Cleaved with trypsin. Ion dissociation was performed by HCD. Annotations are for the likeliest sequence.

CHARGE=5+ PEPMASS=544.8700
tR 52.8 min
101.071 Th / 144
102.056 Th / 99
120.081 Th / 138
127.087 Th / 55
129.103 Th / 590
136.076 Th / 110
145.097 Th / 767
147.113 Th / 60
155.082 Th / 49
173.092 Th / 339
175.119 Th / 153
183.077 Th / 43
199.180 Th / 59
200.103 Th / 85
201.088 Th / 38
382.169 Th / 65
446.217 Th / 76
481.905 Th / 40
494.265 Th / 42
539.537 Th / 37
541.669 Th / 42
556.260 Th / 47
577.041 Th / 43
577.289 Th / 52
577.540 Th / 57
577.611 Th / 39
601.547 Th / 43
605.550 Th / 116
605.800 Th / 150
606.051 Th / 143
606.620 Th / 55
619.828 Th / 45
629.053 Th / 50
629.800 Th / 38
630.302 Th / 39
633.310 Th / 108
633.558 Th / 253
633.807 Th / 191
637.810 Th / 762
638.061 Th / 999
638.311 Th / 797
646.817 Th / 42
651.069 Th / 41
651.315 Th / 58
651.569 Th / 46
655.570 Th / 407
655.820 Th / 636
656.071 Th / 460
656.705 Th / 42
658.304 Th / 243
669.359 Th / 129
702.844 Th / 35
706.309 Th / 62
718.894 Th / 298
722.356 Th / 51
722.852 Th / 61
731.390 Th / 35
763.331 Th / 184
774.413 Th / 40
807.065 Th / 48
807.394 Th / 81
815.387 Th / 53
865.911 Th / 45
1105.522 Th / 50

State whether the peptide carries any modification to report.
Yes, record carbamidomethylation on C21.

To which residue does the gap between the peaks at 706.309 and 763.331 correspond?
Between the peaks lies a gap of 57.022, matching glycine (G), for which the residue mass is 57.021.

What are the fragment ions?
102.056 = Imm-E | 120.081 = Imm-F | 136.076 = Imm-Y | 145.097 = a2 | 155.082 = b2-H2O | 173.092 = b2 | 175.119 = y1 | 382.169 = y6^2 | 446.217 = y7^2 | 481.905 = y12^3 | 556.260 = y9^2 | 577.611 = y15^3 | 606.620 = y16^3 | 629.800 = y10^2 | 630.302 = b12-H2O^2 | 658.304 = y11^2 | 706.309 = y5 | 722.356 = y12^2 | 722.852 = y12^2 isotope | 763.331 = y6 | 807.065 = y21^3 | 807.394 = y21^3 isotope | 815.387 = y14^2 | 865.911 = y15^2

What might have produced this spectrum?
TAENFRALSTGEKGFGYKGSC(+57.02)FHR
Probability: 90%

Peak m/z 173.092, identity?
The annotation at m/z 173.092 is b2, which stands for the first 2 residues (TA), charge 1+.